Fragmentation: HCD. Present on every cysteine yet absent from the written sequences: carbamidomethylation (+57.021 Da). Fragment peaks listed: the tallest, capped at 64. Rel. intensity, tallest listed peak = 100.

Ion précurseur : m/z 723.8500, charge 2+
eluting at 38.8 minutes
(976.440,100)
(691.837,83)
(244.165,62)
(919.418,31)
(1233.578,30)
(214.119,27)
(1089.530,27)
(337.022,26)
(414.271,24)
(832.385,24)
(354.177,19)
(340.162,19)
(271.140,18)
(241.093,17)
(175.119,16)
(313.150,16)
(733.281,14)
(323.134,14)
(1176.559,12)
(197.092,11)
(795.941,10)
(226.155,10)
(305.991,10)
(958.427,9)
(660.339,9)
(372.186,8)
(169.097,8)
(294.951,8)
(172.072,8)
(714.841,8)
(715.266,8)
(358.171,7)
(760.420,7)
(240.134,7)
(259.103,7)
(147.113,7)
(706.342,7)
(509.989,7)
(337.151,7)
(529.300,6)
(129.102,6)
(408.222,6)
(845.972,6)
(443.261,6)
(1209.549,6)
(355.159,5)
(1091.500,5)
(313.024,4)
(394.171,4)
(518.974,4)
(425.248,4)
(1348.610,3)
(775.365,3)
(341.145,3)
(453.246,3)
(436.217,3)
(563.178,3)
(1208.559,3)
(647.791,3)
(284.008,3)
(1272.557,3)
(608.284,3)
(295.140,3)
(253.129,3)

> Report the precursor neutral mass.
In daltons, 1445.685, from (m/z − 1.00728) × 2.

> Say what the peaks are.
147.113 y1 | 244.165 y2 | 414.271 y4 | 529.300 y5 | 660.339 y6 | 775.365 y7 | 832.385 y8 | 919.418 y9 | 976.440 y10 | 1089.530 y11 | 1176.559 y12 | 1233.578 y13 | 214.119 b2 | 271.140 b3 | 358.171 b4 | 129.102 y1-H2O | 226.155 y2-H2O | 958.427 y10-H2O | 608.284 y13-H2O++ | 197.092 b2-NH3 | 253.129 b3-H2O | 340.162 b4-H2O | 341.145 b4-NH3 | 453.246 b5-H2O | 714.841 precursor-H2O++ | 172.072 internal NG | 241.093 internal NGS-H2O | 259.103 internal NGS | 372.186 internal NGSL

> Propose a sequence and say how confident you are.
VNGSLGSGDMDGLPK
Confidence: 99%

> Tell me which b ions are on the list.
b2, b3 and b4.